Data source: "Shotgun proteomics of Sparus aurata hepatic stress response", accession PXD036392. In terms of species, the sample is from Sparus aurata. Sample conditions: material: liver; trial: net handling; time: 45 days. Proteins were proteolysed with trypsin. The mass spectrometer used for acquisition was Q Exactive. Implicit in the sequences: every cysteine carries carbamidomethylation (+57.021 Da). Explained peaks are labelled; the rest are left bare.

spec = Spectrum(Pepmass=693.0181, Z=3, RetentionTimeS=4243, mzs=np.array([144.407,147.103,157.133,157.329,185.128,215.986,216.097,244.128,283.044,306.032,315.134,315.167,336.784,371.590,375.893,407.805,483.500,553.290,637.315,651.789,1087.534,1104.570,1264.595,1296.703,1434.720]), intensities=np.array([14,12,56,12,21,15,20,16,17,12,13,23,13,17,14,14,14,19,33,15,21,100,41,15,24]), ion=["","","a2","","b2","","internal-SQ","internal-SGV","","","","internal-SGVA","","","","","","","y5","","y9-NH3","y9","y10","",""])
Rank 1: AISQSGVAVCPWAINHNPR
ID confidence: 90%
Theoretical neutral mass: 2076.0323 Da; Share of listed intensity explained: 58%; Backbone bonds with an ion: 4 of 18; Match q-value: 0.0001; Protein: Carboxylic ester hydrolase (cel, A0A0N9BEB3); Organism: Sparus aurata; Observed mass: 2076.032 Da